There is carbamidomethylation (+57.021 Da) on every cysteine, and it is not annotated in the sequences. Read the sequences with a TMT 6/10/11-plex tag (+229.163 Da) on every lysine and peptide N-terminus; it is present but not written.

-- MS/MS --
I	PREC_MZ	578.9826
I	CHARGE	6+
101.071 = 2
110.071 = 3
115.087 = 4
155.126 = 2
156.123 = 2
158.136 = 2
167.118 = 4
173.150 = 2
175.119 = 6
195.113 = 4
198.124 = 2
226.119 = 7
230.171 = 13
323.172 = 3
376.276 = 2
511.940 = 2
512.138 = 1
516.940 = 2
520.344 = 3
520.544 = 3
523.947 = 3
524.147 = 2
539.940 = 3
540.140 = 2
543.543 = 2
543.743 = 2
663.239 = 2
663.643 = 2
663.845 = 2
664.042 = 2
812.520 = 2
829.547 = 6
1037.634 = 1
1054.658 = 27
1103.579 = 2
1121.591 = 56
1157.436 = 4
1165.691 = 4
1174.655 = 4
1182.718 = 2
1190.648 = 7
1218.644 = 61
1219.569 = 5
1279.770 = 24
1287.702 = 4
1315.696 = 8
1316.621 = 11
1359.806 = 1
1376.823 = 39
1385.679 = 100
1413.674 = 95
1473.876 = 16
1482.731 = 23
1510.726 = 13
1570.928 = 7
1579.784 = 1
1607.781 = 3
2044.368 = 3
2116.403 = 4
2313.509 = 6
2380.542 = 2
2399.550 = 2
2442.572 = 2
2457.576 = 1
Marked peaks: a10 (1385.679) | b10 (1413.674) | b9-98 (1218.644) | b8-98 (1121.591) | y10 (1376.823) | y7 (1054.658) | y9 (1279.770) | a11 (1482.731) | y11 (1473.876) | cleaved tag (230.171) | b11 (1510.726) | b9 (1316.621) | b10-98 (1315.696) | int. PQ (226.119) | y12 (1570.928) | y5 (829.547) | y1 (175.119) | b8 (1219.569) | int. PP (195.113) | y8-17 (1165.691) | int. PP-28 (167.118) | int. PPQ (323.172) | b12 (1607.781) | Imm-H (110.071) | int. PQ-28 (198.124) | y5-17 (812.520) | Imm-Q (101.071) | y8 (1182.718) | y10-17 (1359.806) | y7-17 (1037.634) | a12 (1579.784)
Sequences that fit:
* VISHDRDS(+79.97)PPPPPPPPPPPQPQPSLKR (confidence 75%)
* VIS(+79.97)HDRDSPPPPPPPPPPPQPQPSLKR (confidence 20%)
Protein match: Protein virilizer homolog (VIRMA, Q69YN4)
Position in protein: 131-157
Species: Homo sapiens
Precursor neutral mass: 3467.852 Da

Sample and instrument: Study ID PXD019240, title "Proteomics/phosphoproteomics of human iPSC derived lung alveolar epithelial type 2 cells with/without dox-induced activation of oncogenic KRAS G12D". This one is from Homo sapiens. The sample: strain: iPSC line with NKX2-1 GFP and SFTPC tdTomato reporters; material: iPSC-derived alveolar epithelial type 2 cells; genotype: doxycycline-inducible KRAS G12D in AAVS1; extract: phosphopeptide enrichment; tmt mix: doxycycline vs vehicle. Protein digestion was performed with trypsin. Instrument of acquisition: Q Exactive HF-X. Note that fragments of known charge are reported as if singly charged.